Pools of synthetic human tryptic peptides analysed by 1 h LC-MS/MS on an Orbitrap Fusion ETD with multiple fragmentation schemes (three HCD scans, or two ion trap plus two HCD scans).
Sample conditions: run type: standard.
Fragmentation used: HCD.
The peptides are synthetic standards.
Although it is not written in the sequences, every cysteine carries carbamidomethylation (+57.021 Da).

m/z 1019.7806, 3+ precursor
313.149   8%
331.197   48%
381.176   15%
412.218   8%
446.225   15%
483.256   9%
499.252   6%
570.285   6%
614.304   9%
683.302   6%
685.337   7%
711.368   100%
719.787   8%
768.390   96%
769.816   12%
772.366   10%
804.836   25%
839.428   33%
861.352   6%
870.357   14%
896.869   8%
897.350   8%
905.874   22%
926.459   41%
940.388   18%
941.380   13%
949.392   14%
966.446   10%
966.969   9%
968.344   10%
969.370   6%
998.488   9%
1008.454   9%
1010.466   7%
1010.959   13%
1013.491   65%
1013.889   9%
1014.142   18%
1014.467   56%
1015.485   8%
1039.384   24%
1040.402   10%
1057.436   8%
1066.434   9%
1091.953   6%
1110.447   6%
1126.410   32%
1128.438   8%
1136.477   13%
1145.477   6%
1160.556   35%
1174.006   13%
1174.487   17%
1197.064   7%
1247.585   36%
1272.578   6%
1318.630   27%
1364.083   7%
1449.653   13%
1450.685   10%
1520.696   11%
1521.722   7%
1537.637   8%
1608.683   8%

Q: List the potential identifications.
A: AKMDMCCAASPSQVAMASFSSAGPPADPSK
Match confidence: 0.99
Runners-up: none in contention

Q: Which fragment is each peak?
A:
331.197  y3
446.225  y4
711.368  y7
768.390  y8
839.428  y9
926.459  y10
1013.491  y11
1160.556  y12
1247.585  y13
1318.630  y14
1449.653  y15
1520.696  y16
968.344  b8
1039.384  b9
1126.410  b10
719.787  b13++
1537.637  b14
1608.683  b15
804.836  b15++
870.357  b16++
905.874  b17++
949.392  b18++
1066.434  b20++
1145.477  b22++
1364.083  b27++
499.252  y5-H2O
861.352  b16-H2O++
896.869  b17-H2O++
897.350  b17-NH3++
940.388  b18-H2O++
1057.436  b20-H2O++
1136.477  b22-H2O++
313.149  int PSQ
381.176  int PPAD
412.218  int PSQV
483.256  int PSQVA

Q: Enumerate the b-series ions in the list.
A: b8, b9, b10, b13, b14, b15, b16, b17, b18, b20, b22 and b27.